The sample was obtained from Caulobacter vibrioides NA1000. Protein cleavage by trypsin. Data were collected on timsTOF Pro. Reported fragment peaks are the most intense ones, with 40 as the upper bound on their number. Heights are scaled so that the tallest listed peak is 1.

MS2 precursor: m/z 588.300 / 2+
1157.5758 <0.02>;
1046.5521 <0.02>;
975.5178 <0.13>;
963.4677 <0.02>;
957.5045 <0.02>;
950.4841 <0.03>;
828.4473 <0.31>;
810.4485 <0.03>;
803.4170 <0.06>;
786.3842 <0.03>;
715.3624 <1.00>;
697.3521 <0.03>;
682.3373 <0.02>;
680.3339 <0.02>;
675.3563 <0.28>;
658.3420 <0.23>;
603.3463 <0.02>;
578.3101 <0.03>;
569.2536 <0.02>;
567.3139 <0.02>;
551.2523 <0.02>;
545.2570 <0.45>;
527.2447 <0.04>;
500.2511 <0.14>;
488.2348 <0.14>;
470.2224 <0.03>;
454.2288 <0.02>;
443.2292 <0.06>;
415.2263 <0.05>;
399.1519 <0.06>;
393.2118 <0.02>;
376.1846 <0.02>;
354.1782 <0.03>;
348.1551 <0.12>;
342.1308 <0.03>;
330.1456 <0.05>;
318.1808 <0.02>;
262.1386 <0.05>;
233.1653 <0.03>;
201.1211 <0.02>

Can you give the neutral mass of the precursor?
Subtract 1.00728 from the m/z and multiply the result by 2: 1174.585 Da.

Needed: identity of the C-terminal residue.
Lysine (K).

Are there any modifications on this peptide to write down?
Modifications to report: none.

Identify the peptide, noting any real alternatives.
#1 EAFLGLGPEDK: 0.99

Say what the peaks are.
y2 262.1386, y4 488.2348, y5 545.2570, y6 658.3420, y7 715.3624, y8 828.4473, y9 975.5178, y10 1046.5521, b3 348.1551, y4-H2O 470.2224, y5-H2O 527.2447, y7-H2O 697.3521, y9-H2O 957.5045, b3-H2O 330.1456, b4-H2O 443.2292, b5-H2O 500.2511, internal FLG 318.1808, internal PED 342.1308, internal GPED 399.1519

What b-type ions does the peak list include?
b3.